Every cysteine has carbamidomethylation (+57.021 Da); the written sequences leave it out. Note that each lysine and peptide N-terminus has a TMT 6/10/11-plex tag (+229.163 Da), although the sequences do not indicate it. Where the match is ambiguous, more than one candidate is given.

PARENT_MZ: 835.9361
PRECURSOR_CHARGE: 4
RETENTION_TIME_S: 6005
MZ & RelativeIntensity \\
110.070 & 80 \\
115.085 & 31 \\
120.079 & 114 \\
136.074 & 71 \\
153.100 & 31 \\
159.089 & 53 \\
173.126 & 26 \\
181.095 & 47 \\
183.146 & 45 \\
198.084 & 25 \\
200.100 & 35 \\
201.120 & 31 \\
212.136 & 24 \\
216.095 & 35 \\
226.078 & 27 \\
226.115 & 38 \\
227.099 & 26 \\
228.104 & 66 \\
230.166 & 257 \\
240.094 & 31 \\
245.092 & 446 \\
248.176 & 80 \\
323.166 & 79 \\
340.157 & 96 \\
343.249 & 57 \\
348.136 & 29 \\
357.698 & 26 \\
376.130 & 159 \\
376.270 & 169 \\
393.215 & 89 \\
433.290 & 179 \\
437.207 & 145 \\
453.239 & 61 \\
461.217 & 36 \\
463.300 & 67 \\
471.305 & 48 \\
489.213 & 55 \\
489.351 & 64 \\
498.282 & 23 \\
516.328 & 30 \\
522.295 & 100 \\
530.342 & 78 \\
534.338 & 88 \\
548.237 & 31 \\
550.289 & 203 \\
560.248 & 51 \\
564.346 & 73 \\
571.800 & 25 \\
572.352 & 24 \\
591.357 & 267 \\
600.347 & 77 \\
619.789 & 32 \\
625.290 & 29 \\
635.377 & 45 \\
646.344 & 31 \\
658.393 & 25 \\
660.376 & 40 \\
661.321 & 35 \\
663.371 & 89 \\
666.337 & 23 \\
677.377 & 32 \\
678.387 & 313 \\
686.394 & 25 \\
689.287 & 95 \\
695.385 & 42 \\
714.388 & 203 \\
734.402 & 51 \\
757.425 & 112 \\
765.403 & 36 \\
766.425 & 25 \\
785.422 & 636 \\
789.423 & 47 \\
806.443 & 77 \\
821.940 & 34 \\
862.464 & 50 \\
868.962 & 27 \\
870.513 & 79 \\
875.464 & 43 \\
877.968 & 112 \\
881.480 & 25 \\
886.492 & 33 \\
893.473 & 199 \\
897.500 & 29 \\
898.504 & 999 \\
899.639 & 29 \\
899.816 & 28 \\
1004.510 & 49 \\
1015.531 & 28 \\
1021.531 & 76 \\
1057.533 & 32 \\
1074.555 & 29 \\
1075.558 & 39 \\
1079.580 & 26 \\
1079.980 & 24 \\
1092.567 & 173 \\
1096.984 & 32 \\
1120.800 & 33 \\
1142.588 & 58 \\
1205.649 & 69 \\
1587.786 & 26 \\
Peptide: IQENALPM[Oxidation]MLAEPPQNLIAQSQSGTGK, firm
PTMs: oxidation on M8; Bonds covered: 18 of 26; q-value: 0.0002; Protein match: ATP-dependent RNA helicase DDX19A (Ddx19a, Q61655); Position in protein: 117-143; Protein's organism: Mus musculus; Neutral mass: 3339.715 Da; Residues whose order the peaks leave open: P7-M8, M9-E12, P13-L17
Ions assigned: y_1 376.27, y_2 433.29, y_3 534.34, y_4 591.36, y_5 678.39, y_6 806.44, y_7 893.47, y_8 1021.53, y_9 1092.57, y_10 1205.65, y_15^2 877.97, b_1 343.25, b_2 471.31, b_3 600.35, b_4 714.39, b_5 785.42, b_6 898.50, b_8 1142.59, y_3-H2O 516.33, y_5-H2O 660.38, y_6-NH3 789.42, y_7-H2O 875.46, y_8-NH3 1004.51, y_9-H2O 1074.56, y_15-H2O^2 868.96, b_6-NH3 881.48, a_3 572.35, a_4 686.39, a_5 757.43, a_6 870.51, int QS-H2O 198.08, int AQ 200.10, int QS 216.10, int PQ 226.12, int EP 227.10, int PM[Oxidation] 245.09, int PPQ 323.17, int PQN 340.16, int PM[Oxidation]M 376.13, int PPQN 437.21, int PQNL 453.24, int LPM[Oxidation]M 489.21, int PPQNL 550.29, int PM[Oxidation]MLA 560.25, int PPQNLI 663.37, int PM[Oxidation]MLAE 689.29, intact tag 230.17, y_9-H2O M+1 1075.56

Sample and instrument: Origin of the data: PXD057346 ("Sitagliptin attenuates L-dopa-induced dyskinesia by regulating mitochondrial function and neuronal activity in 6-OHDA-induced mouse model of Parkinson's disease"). The biological material was derived from Mus musculus. Conditions of this sample: run type: fraction series; material: striatum; mixed conditions: vehicle + L-dopa and sitagliptin + L-dopa; fraction: fraction 09. The peptides come from proteins digested with trypsin. MS2 spectra: HCD, acquired on Orbitrap Exploris 240.